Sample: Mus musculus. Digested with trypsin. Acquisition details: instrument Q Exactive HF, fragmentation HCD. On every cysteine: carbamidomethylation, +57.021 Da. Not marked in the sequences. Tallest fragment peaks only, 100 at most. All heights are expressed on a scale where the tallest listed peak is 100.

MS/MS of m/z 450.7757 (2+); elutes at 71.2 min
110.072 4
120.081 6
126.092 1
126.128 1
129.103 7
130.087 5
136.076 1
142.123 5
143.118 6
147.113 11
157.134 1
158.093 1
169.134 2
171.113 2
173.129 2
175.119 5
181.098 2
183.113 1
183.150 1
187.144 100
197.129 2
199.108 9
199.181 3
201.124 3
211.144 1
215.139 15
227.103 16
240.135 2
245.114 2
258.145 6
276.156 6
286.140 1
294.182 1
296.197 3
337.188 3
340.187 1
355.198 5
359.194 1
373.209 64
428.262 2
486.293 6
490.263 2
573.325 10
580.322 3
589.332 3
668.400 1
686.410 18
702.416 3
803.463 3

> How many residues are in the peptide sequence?
Residues: 8.

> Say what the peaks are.
147.11 y1 +K, 276.16 y2 +E, 373.21 y3 +P, 486.29 y4 +L, 573.33 y5 +S, 686.41 y6 +L, 215.14 b2 +TL, 129.10 y1-H2O, 130.09 y1-NH3, 258.15 y2-H2O, 355.20 y3-H2O, 668.40 y6-H2O, 197.13 b2-H2O, 187.14 a2, 173.13 int. LS-CO, 183.11 int. LS-H2O, 183.15 int. LP-CO, 199.11 int. PE-CO, 201.12 int. LS, 211.14 int. LP, 227.10 int. PE, 340.19 int. LPE

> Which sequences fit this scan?
1. TLLSLPEK (99%)